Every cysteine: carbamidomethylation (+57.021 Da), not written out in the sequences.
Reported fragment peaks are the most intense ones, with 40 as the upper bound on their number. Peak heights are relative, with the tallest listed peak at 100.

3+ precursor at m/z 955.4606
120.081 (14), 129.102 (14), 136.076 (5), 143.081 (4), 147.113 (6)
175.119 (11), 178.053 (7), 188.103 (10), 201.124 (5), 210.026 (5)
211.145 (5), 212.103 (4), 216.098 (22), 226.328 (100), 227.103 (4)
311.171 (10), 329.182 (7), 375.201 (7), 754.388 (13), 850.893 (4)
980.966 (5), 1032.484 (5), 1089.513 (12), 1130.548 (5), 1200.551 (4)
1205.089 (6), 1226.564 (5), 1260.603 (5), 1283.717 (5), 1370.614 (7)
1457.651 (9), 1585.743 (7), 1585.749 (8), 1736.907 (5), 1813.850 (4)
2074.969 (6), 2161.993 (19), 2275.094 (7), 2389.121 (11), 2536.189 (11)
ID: NTLFNLSNFLDKSGSHGYDMSTFIR
Conf.: near certain
Alternatives: none
Modifications: none; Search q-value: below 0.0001; Protein: Clathrin coat assembly protein AP180 (Snap91, Q05140); Protein positions: 101-125; Protein's organism: Rattus norvegicus; Stretches of unproven order: N1-T2, G14-S15, Y18-D19, M20-I24
Assigned peaks: 175.12 is y1 | 754.39 is y6 | 1032.48 is y8 | 1089.51 is y9 | 1226.56 is y10 | 1370.61 is y12 | 1457.65 is y13 | 1585.74 is y14 | 850.89 is y15++ | 1813.85 is y16 | 980.97 is y17++ | 2074.97 is y18 | 2161.99 is y19 | 2275.09 is y20 | 2389.12 is y21 | 2536.19 is y22 | 216.10 is b2 | 329.18 is b3 | 311.17 is b3-H2O | 188.10 is a2 | 201.12 is internal-LS | 375.20 is internal-LFN | 120.08 is imm(F) | 136.08 is imm(Y)

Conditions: This sample is of Rattus norvegicus origin. Experimental condition: strain: Brown Norway; material: visual cortex; treatment: orchiectomy. The proteins had been digested by trypsin. Instrument | Orbitrap Exploris 480.